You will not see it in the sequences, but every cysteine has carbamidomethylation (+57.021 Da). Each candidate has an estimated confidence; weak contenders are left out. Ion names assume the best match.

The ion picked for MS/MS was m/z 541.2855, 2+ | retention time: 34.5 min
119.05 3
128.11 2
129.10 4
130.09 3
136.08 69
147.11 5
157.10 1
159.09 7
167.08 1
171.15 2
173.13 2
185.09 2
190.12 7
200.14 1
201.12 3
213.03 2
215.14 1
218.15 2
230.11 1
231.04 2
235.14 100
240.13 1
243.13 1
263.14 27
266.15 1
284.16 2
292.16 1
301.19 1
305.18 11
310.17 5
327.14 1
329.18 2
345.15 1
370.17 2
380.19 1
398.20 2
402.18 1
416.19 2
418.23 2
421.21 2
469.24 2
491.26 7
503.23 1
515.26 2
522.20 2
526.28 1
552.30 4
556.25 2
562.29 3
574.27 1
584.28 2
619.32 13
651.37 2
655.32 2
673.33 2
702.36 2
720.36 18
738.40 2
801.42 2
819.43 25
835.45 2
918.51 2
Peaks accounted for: 147.11: y1, 218.15: y2, 305.18: y3, 491.26: y4, 562.29: y5, 619.32: y6, 720.36: y7, 819.43: y8, 918.51: y9, 263.14: b2, 129.10: y1-H2O, 130.09: y1-NH3, 200.14: y2-H2O, 201.12: y2-NH3, 702.36: y7-H2O, 801.42: y8-H2O, 235.14: a2, 230.11: internal-TGA, 327.14: internal-AWS-H2O, 329.18: internal-VTGA, 345.15: internal-AWS, 402.18: internal-GAWS, 416.19: internal-TGAW, 136.08: imm. Y, 159.09: imm. W
Plausible peptides:
* YVVTGAWSAK - 99%
PTMs: none
Matched intensity: 81%
Cleavages seen: 9 of 9
Observed mass: 1080.556 Da

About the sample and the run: Species sampled: Homo sapiens. Ion dissociation was performed by HCD.